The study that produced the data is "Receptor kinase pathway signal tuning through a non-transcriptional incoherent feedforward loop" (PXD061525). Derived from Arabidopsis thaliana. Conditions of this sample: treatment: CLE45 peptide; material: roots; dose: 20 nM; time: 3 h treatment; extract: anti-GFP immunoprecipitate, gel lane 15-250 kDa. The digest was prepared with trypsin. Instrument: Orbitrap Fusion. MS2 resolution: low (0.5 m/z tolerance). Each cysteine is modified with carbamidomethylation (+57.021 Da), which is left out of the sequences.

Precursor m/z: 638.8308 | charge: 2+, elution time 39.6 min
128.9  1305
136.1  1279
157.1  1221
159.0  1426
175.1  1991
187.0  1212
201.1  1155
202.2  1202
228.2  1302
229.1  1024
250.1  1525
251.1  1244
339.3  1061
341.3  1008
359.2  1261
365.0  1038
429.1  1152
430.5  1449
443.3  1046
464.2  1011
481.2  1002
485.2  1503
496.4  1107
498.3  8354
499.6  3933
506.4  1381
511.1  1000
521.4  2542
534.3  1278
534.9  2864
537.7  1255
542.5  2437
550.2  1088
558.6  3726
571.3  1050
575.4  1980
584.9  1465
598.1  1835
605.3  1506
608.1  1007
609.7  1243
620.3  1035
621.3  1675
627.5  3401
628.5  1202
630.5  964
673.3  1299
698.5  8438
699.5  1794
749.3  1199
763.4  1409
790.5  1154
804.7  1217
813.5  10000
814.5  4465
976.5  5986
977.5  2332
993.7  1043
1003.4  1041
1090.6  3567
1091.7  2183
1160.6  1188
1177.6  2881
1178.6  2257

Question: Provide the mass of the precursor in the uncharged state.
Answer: The value is 1275.647 Da, the product of (m/z − 1.00728) and 2.

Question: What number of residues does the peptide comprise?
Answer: 11 amino acid residues.

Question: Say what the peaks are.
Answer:
- y1, 175.1
- y4, 498.3
- y5, 627.5
- y6, 698.5
- y7, 813.5
- y8, 976.5
- y9, 1090.6
- y10, 1177.6
- b2, 187.0
- b4, 464.2
- y1-18, 157.1
- y10-17, 1160.6
- imm Y, 136.1
- y5 isotope, 628.5
- y6 isotope, 699.5
- y7 isotope, 814.5
- y8 isotope, 977.5
- y9 isotope, 1091.7
- y10 isotope, 1178.6

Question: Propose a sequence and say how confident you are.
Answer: VSNYDAEPLLR
Reliability: 99%

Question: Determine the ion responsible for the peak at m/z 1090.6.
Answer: The signal at m/z 1090.6 corresponds to y9, namely the last 9 residues (NYDAEPLLR), charge 1+.